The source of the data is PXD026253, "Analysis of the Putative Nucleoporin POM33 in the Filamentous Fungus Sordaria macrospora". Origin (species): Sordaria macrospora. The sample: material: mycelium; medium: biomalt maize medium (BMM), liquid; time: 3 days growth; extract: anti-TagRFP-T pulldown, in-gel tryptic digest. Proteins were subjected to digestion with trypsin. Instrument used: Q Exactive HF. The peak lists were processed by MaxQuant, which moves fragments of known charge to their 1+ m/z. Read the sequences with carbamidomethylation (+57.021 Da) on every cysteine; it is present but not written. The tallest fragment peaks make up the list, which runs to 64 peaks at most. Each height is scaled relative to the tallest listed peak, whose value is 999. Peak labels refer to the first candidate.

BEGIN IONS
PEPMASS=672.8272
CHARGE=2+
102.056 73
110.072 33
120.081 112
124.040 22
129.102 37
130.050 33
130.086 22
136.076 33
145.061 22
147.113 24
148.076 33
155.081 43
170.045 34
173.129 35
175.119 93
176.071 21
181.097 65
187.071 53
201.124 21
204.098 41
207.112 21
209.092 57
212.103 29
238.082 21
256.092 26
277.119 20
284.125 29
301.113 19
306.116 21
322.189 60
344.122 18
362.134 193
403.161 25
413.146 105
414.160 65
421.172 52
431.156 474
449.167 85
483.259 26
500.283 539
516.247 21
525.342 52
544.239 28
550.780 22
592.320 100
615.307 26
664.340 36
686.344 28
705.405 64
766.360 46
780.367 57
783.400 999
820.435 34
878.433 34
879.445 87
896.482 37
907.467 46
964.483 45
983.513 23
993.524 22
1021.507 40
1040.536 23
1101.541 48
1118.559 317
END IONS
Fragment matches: 102.06 -> imm. E, 120.08 -> imm. F, 145.06 -> internal GS, 148.08 -> a1, 173.13 -> internal SI-CO, 175.12 -> y1, 176.07 -> b1, 187.07 -> internal EG, 201.12 -> internal SI, 277.12 -> a2, 284.13 -> internal PAD, 344.12 -> b3-H2O, 362.13 -> b3, 421.17 -> a4, 431.16 -> b4-H2O, 449.17 -> b4, 483.26 -> y4-NH3, 500.28 -> y4, 544.24 -> b5-H2O, 615.31 -> y5, 686.34 -> y6, 783.40 -> y7, 879.45 -> y8-NH3, 896.48 -> y8, 983.51 -> y9, 1040.54 -> y10
Likeliest peptide: [Formyl]-FEGSIPADPVER (fairly high, 90%)
Modifications: formylation on the N-terminus
Chemical formula: C59H89N15O21
Monoisotopic mass: 1343.6357 Da
Precursor mass error: +3.0 ppm
Explained intensity: 63%
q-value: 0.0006